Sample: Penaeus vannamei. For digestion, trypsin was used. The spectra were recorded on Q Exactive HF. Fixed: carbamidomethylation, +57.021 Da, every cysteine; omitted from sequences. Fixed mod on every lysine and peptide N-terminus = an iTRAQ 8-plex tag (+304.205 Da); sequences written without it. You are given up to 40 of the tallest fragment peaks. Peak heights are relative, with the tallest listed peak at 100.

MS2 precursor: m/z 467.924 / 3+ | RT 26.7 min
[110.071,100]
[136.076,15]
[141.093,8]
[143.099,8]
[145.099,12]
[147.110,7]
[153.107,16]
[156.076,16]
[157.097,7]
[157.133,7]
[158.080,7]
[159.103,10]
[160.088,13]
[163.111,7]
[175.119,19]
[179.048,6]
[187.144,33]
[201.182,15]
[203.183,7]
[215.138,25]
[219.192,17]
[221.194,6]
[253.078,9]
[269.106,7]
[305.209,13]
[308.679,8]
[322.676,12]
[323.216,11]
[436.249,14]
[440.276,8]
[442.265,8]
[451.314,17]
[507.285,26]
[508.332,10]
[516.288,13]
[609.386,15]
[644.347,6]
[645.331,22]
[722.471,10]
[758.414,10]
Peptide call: MAHIEGAVNR (confident)
Modified residues: only the fixed ones; Elemental formula: C52[13C]7H100N19[15N]O17S; Monoisotopic mass: 1400.7501 Da; Matched intensity: 38%; Bond coverage: 6 of 9; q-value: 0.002; Protein match: Putative sarcosine dehydrogenase, mitochondrial isoform 1 (C7M84_018320, A0A3R7NQ54); Protein positions: 148-157; Taxon: Penaeus vannamei; Neutral mass: 1400.750 Da; Cleavage: one end was not made by the enzyme; Stretches of unproven order: G6-N9
Ion assignments: 110.071 is immonium H, 175.119 is y1+, 322.676 is b3++, 436.249 is b1+, 507.285 is b2+, 516.288 is y5+, 644.347 is b3+, 645.331 is y6+, 758.414 is y7+